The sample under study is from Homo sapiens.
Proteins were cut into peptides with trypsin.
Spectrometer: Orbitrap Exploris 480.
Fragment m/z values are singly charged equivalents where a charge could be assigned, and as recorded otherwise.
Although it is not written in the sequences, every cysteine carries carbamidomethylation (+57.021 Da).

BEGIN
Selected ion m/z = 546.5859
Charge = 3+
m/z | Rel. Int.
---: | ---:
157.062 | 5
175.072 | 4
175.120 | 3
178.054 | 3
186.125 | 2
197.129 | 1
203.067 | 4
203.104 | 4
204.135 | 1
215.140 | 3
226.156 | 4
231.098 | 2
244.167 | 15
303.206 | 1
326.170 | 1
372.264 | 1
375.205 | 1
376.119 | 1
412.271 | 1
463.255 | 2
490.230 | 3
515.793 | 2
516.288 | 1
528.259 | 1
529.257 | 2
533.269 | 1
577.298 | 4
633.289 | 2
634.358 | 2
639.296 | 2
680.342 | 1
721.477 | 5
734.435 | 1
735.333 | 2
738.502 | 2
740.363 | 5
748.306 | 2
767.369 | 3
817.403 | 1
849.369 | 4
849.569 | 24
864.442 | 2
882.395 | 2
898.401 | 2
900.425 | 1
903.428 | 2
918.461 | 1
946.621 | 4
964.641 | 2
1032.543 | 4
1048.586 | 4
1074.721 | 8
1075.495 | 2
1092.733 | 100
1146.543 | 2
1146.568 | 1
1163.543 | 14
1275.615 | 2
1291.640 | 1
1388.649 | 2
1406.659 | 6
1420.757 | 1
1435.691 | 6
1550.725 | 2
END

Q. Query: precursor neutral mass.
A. Computed: 1636.736 Da. Method: (m/z − 1.00728) × 3.

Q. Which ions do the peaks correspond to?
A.
- a2, 175.072
- b2, 203.067
- y4, 463.255
- y5, 577.298
- b7, 735.333
- y6, 740.363
- b8, 898.401
- y7, 903.428
- y9, 1163.543
- y10, 1291.640
- y12, 1435.691
- y13, 1550.725

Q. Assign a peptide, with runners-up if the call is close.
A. SDSGKPYYYNSQTK, confident, 99%

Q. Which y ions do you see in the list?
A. y4, y5, y6, y7, y9, y10, y12 and y13.